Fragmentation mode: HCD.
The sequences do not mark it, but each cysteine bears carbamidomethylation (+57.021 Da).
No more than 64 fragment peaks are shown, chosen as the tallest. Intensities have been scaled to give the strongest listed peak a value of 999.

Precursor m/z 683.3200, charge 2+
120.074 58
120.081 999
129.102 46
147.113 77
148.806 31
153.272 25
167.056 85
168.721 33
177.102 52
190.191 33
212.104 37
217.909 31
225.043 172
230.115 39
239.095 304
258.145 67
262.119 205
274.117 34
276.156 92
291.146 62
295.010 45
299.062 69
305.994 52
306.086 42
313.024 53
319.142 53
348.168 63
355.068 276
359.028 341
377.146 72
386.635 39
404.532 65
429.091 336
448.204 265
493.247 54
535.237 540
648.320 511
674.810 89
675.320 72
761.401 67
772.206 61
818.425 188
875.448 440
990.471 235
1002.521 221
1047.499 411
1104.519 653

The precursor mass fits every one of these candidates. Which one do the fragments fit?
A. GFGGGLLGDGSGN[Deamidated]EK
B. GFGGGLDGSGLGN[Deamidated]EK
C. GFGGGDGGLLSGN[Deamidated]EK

GFGGGDGGLLSGN[Deamidated]EK, labeled C.

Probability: 98%
Identified fragments: 120.081 [imm(F)], 129.102 [y1-H2O], 147.113 [y1], 177.102 [a2], 258.145 [y2-H2O], 262.119 [b3], 276.156 [y2], 291.146 [a4], 319.142 [b4], 448.204 [y4], 535.237 [y5], 648.320 [y6], 674.810 [precursor-NH3^2+], 761.401 [y7], 818.425 [y8], 875.448 [y9], 990.471 [y10], 1047.499 [y11], 1104.519 [y12]